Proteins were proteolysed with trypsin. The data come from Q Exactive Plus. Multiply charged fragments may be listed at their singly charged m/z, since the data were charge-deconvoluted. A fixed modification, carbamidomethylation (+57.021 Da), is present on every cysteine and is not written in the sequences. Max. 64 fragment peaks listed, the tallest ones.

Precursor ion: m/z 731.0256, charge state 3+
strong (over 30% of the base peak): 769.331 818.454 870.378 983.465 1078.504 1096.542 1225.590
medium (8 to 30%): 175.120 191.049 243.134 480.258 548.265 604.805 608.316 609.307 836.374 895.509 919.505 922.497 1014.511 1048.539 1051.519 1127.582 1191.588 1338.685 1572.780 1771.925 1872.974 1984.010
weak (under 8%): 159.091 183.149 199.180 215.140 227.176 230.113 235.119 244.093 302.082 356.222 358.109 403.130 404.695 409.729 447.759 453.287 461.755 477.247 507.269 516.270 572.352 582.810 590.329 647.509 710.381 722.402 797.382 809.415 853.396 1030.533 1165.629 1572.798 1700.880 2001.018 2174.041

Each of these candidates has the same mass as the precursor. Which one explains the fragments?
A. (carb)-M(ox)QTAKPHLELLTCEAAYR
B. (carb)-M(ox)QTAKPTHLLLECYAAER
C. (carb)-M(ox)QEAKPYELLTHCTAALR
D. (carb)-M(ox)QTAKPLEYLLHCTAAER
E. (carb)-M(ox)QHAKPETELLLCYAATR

(carb)-M(ox)QTAKPHLELLTCEAAYR, option A. Per candidate, the matched b and y ions number 18 for A, 9 for B, 4 for C, 7 for D and 4 for E.

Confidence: 90%
Explained peaks: y1 (175.120), y4 (480.258), y5 (609.307), y6 (769.331), y7 (870.378), y8 (983.465), y9 (1096.542), y10 (1225.590), y11 (1338.685), y13 (1572.780), y14 (1700.880), y15 (1771.925), y16 (1872.974), y17 (2001.018), b1 (191.049), b7 (853.396), b9^2 (548.265), b10^2 (604.805), y17-17 (1984.010), b2-17 (302.082), b3-17 (403.130), b7-17 (836.374), b9-17 (1078.504), b10-17 (1191.588), int(LL-28) (199.180), int(LT) (215.140), int(LL) (227.176), int(QT) (230.113), int(PH) (235.119), int(LE) (243.134), int(PHLE) (477.247), int(PHLEL) (590.329)